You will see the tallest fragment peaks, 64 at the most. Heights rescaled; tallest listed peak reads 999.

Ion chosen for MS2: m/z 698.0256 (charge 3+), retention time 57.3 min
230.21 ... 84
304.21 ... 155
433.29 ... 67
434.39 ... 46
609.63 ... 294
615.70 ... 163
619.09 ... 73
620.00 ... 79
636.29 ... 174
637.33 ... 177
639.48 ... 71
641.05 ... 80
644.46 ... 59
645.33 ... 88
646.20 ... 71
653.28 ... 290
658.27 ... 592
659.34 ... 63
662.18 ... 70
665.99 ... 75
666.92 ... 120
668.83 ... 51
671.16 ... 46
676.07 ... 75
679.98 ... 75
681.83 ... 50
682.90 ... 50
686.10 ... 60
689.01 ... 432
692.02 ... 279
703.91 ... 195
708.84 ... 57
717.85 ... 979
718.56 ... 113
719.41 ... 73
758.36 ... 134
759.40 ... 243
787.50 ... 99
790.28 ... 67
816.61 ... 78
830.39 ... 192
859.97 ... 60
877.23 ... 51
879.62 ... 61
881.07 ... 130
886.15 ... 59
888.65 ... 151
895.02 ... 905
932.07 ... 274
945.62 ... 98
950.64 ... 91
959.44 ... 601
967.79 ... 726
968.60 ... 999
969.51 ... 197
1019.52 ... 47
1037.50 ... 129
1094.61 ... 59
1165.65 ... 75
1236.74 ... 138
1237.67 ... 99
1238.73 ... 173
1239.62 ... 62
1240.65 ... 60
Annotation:
* 717.85 = b12(2+)
* 895.02 = b15(2+)
* 959.44 = b16(2+)
* 658.27 = y5
* 653.28 = b11(2+)
* 692.02 = p-H2O(3+)
* 830.39 = b14(2+)
* 304.21 = y2
* 888.65 = y16(2+)
* 787.50 = y6
* 950.64 = b16-H2O(2+)
* 816.61 = y14(2+)
* 662.18 = b6
* 790.28 = b8
* 659.34 = y5 13C
* 879.62 = y16-H2O(2+)
* 859.97 = y15(2+)
* 886.15 = b15-H2O(2+)
* 708.84 = b12-H2O(2+)
* 877.23 = b9
Putative peptide: [TMT6plex]-SGSGSGGASAK[TMT6plex]EPQEER
Confidence: 99%
Modifications: a TMT 6/10/11-plex tag on the N-terminus and a TMT 6/10/11-plex tag on K11 | Calculated mass: 2091.0598 Da | Share of listed intensity explained: 43% | Cleavages seen: 11 of 16 | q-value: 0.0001 | Observed mass: 2091.055 Da | Order not fixed by the main ion series: G4-G6, G7-A8, A10-K11, P13-Q14

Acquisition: The sample was sourced from Rattus norvegicus. Rats were fed a choline-deficient L-amino acid-defined (CDAA) diet with cholesterol to induce NASH or a choline-supplemented (CSAA) control diet, and liver and plasma were profiled by TMT proteomics at 12 weeks to find fibrosis-predictive plasma biomarkers. Healthy and diseased animals were distributed equally across TMT plexes, and the results were integrated with liver RNA-Seq and histology. The sample: strain: Han Wistar (RjHan:WI); time: 12 weeks on diet; diet: CDAA and CSAA animals mixed in one TMT plex. The proteins underwent trypsin digestion. Fragment spectra were generated by CID and measured on Orbitrap Fusion Lumos. Fragment tolerance: 0.5 m/z.